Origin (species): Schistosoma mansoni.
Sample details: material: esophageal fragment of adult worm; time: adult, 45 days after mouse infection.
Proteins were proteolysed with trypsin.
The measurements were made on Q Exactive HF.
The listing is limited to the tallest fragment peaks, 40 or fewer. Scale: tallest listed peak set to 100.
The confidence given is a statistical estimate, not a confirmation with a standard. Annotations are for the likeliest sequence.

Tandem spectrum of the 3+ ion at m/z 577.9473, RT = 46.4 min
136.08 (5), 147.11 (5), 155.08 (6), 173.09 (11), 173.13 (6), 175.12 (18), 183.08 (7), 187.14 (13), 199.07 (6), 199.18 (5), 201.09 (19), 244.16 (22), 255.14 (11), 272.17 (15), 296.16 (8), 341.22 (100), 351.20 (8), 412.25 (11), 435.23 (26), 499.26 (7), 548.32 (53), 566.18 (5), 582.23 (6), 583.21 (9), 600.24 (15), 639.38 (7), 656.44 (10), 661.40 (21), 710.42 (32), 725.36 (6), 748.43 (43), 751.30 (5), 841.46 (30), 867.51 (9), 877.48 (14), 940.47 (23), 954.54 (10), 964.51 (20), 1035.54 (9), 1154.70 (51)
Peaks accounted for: 175.12 = y1 +R, 272.17 = y2 +P, 435.23 = y3 +Y, 548.32 = y4 +L, 661.40 = y5 +L, 748.43 = y6 +S, 877.48 = y7 +E, 964.51 = y8 +S, 1035.54 = y9 +A, 600.24 = b6, 255.14 = y2-NH3, 582.23 = b6-H2O, 583.21 = b6-NH3, 751.30 = b8-NH3, 136.08 = Y immonium
Proposed peptides:
- QGNNEGPASESLLYPR 99%
Modifications: none; Calculated mass: 1730.8224 Da; Intensity explained: 40%; Protein match: Glucose transport protein (GTP1, Q26579); Protein positions: 497-512; Observed mass: 1730.820 Da
Probably mixed in: EAIMANLAPPK, charge 2, m/z 577.81; its peaks: 147.11 = y1, 201.09 = b2, 244.16 = y2, 341.22 = y3, 412.25 = y4, 639.38 = y6, 710.42 = y7, 841.46 = y8, 954.54 = y9